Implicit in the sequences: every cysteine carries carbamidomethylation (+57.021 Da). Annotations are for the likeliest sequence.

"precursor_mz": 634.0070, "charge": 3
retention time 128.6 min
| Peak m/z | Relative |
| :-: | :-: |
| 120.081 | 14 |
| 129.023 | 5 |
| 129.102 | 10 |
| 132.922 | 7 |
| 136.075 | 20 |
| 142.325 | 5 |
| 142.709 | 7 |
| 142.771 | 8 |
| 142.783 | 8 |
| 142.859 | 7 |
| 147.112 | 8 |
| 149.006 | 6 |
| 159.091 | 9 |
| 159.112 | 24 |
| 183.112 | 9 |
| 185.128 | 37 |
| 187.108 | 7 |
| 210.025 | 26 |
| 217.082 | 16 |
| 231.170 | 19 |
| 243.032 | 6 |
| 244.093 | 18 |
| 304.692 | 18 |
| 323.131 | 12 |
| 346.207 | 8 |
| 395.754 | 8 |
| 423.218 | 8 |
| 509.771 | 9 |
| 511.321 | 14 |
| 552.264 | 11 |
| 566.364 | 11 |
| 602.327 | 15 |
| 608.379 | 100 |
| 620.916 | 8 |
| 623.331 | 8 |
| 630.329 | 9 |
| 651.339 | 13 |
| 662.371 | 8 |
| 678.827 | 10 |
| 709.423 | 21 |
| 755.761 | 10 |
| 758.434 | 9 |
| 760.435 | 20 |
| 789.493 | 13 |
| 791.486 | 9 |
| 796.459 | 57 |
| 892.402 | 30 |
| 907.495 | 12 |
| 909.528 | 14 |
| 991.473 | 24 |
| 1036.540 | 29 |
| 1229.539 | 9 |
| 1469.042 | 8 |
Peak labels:
185.13 → y1
511.32 → y5
608.38 → y6
304.69 → y6 2+
709.42 → y7
796.46 → y8
909.53 → y9
892.40 → b8
991.47 → b9
346.21 → y7-H2O 2+
323.13 → b3-H2O
630.33 → b6-H2O
552.26 → internal-PPIDE
651.34 → internal-PPIDEV
Rank 1: EPNPPIDEVISTPGVVAR[Label:13C(6)15N(4)] [0.90]
Explained intensity: 46%; Cleavages seen: 7 of 17; Protein match: Importin subunit alpha-5 (KPNA1, P52294)

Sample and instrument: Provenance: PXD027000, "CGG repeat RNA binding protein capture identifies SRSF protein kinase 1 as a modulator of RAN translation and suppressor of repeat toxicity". Taxonomy: Homo sapiens. Recorded for this sample: strain: HEK293T; material: cells; extract: FLAG pull-down of PP7-tagged RNA. The protease here was trypsin. Fragmentation was carried out by HCD, with Orbitrap Fusion as the instrument.